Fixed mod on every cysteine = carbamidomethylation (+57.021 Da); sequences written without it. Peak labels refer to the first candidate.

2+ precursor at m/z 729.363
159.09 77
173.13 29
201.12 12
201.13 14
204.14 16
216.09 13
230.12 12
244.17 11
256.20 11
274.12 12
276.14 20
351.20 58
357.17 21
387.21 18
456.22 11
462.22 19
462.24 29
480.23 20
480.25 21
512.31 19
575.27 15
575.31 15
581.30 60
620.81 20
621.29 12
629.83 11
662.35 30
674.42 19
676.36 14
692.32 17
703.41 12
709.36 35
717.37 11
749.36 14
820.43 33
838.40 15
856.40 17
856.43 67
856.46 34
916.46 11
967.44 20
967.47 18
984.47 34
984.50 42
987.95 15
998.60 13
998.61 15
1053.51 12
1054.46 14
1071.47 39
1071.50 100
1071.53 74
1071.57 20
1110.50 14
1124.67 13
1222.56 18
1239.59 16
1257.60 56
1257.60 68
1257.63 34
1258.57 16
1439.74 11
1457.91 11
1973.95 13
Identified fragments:
y2+ +GK	204.14
y3+ +F	351.20
y5+ +TE	581.30
y6+ +Q	709.36
y7+ +F	856.43
y8+ +Q	984.47
y9+ +S	1071.50
y10+ +W	1257.60
b2+ +SL	201.12
b3+ +W	387.21
b6+ +SQF	749.36
y4-H2O+	462.24
y6-NH3+	692.32
y7-H2O+	838.40
y8-NH3+	967.44
y9-H2O+	1053.51
y9-NH3+	1054.46
y10-H2O+	1239.59
b4-H2O+	456.22
a2+	173.13
int(WS)	274.12
imm(W)	159.09
Peptide: SLWSQFQTEFGK
P(correct): 99%
Other candidates: none
Modified residues: none; Calculated monoisotopic mass: 1456.6987 Da; Cleavages seen: 8 of 11; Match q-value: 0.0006; Protein: Multifunctional fusion protein (A0A0K0ES83)

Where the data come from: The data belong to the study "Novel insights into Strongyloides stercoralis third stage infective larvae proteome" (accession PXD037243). Sample: Strongyloides stercoralis. 10,000 iL3 lysed in RapiGest/TEAB with sonication; reduced (TCEP), alkylated (iodoacetamide), trypsin-digested, C18 cleanup. Micro-LC (Halo C18) and nano-LC (PepMap C18) with TripleTOF 5600+ DDA; searched with ProteinPilot/Mascot against S. stercoralis UniProt. Recorded for this sample: material: infective third-stage larvae (iL3); time: 3 days agar plate culture; extract: RapiGest SF in TEAB lysate, tryptic digest. Proteins were subjected to digestion with trypsin. Spectra from TripleTOF 5600.